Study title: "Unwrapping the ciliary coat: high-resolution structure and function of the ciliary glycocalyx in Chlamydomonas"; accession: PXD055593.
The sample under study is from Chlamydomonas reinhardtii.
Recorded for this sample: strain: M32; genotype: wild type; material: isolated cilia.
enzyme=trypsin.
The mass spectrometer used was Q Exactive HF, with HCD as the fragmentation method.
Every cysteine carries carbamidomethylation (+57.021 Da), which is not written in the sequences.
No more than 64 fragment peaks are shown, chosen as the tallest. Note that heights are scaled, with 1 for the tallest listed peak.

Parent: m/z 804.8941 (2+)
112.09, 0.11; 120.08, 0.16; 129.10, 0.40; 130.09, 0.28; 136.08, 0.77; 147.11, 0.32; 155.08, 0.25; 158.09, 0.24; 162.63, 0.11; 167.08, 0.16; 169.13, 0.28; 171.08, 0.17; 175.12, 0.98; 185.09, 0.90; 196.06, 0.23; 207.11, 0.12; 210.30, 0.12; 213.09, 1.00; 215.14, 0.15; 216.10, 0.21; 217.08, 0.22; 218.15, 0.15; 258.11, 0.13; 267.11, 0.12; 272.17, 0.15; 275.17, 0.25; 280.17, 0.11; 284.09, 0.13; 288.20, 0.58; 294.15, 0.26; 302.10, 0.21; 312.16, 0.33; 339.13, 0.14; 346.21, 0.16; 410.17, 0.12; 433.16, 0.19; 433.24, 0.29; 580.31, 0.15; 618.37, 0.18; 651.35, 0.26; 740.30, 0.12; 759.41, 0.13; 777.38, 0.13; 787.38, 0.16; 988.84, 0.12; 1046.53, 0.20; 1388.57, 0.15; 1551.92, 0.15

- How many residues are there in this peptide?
  The peptide has 16 residues.

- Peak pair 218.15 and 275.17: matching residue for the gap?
  The separation is 57.02, consistent with glycine (G) at residue mass 57.02.

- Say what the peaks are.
  immonium F 120.08
y1-H2O 129.10
y1-NH3 130.09
y1 147.11
a2 185.09
b2 213.09
internal SAG 216.10
y2 218.15
y3 275.17
b3-H2O 294.15
b3 312.16
y4 346.21
internal TTDD 433.16
y5 433.24
y6 580.31
y7 651.35

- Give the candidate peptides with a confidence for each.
  DPVTTDDTIAFSAGAK [99%]

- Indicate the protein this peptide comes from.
  Mastigoneme-like protein (Q8LRM7), residues 395 to 410; it is shared, with other genes numbering 1.

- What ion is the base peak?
  m/z 213.09 is labelled b2, which refers to the first 2 residues (DP), charge 1+.